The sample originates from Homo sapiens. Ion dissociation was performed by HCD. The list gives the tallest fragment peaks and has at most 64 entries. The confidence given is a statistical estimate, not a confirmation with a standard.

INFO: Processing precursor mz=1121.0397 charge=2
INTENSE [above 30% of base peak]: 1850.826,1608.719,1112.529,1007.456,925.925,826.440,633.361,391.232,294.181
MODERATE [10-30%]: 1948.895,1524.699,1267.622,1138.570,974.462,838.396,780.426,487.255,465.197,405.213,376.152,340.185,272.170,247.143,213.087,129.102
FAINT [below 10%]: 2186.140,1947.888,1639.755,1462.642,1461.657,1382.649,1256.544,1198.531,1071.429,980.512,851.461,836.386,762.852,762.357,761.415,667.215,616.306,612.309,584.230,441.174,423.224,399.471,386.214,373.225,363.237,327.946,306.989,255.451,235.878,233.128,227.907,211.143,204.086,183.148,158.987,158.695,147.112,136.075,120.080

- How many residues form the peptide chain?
  Peptide length = 20 residues.

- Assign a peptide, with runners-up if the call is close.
  KVYPNGAEDESAEAFPLEFK
How sure: 99%

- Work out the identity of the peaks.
  y(1) = 147.112, y(2) = 294.181, y(3) = 423.224, y(5) = 633.361, y(6) = 780.426, y(7) = 851.461, y(8) = 980.512, y(10) = 1138.570, y(11) = 1267.622, y(12) = 1382.649, y(15) = 1639.755, y(17) = 1850.826, y(17)²⁺ = 925.925, y(18)²⁺ = 1007.456, b(3) = 391.232, b(9) = 974.462, b(14) = 1461.657, b(15) = 1608.719, b(18) = 1947.888, y(1)-H2O = 129.102, y(3)-H2O = 405.213, b(2)-NH3 = 211.143, b(3)-H2O = 373.225, a(3) = 363.237, precursor-NH3²⁺ = 1112.529, int(PLE) = 340.185, int(FPLE) = 487.255, int(PNGAED) = 584.230, Imm-F = 120.080, Imm-Y = 136.075, b(18) 13C = 1948.895

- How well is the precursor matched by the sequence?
  The error is +0.5 ppm relative to the theoretical m/z of 1121.0391.

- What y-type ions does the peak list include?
  y1, y2, y3, y5, y6, y7, y8, y10, y11, y12, y15, y17 and y18.